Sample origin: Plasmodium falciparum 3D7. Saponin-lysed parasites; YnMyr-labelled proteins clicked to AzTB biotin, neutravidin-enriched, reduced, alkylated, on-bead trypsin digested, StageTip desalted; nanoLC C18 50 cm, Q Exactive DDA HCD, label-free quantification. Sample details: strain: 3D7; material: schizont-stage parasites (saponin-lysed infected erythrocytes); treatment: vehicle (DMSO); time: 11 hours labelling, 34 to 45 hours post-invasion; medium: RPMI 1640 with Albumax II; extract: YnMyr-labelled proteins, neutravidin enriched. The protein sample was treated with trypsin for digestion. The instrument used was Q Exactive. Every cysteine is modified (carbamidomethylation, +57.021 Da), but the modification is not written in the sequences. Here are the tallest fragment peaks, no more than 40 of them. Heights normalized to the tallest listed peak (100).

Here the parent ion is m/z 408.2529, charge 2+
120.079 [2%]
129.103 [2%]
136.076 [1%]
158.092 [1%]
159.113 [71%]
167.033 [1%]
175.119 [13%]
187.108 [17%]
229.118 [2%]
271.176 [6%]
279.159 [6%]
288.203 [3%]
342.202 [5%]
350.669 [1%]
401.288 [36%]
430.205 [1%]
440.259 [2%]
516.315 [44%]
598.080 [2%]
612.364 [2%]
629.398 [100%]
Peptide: SVIDILR
Assignment confidence: high
Mods: none
Formula: C36H66N10O11
Precursor mass error: -0.0 ppm
Share of listed intensity explained: 93%
Backbone bonds with an ion: 5 of 6
Protein: Cation transporting P-ATPase (PF3D7_0504000, Q8I461)
Protein positions: 2108-2114
Protein's organism: Plasmodium falciparum
Measured neutral mass: 814.491 Da
Assignments: y1-NH3 (158.092); a2 (159.113); y1 (175.119); b2 (187.108); internal ID (229.118); y2-NH3 (271.176); y2 (288.203); internal IDI (342.202); y3 (401.288); y4 (516.315); y5 (629.398)